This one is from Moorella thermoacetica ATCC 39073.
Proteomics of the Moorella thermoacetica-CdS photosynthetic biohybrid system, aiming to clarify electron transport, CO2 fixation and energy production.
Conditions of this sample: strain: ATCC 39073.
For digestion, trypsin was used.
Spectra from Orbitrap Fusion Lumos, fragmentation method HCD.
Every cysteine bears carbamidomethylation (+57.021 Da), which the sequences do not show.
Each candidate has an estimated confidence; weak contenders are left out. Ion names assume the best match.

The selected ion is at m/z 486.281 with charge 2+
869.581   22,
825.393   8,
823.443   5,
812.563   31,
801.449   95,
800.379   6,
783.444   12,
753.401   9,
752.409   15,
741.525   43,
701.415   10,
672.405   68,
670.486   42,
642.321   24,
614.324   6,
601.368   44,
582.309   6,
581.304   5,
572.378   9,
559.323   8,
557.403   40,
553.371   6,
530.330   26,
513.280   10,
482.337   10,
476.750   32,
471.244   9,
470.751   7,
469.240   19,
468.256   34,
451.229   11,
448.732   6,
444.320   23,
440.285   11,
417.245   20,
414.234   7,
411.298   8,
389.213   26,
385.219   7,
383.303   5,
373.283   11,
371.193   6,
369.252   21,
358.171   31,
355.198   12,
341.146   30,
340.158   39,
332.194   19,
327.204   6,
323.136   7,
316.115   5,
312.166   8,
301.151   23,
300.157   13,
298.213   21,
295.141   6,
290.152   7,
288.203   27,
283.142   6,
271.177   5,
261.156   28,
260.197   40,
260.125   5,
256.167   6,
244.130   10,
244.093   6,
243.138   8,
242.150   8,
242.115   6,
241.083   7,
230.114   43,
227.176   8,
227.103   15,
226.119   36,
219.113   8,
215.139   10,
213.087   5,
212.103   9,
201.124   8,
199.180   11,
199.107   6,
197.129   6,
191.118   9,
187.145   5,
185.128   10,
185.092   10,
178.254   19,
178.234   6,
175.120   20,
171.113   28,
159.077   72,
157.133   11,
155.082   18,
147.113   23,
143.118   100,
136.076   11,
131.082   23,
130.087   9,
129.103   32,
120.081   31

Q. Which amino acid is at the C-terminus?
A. R, arginine.

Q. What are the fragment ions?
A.
175.120,y1
288.203,y2
417.245,y3
530.330,y4
601.368,y5
672.405,y6
801.449,y7
171.113,b2
300.157,b3
371.193,b4
271.177,y2-17
783.444,y7-18
143.118,a2
256.167,internal AAL

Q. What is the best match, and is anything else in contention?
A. GIEAALELR, very high
Probably co-isolated: TGAAIIAIIK/2 at m/z 485.82, with y1 147.113, b2 159.077, b3 230.114, y2 260.197, b4 301.151, y3 373.283, b5 414.234, y4 444.320, y5 557.403, y6 670.486, y7 741.525, y8 812.563, y9 869.581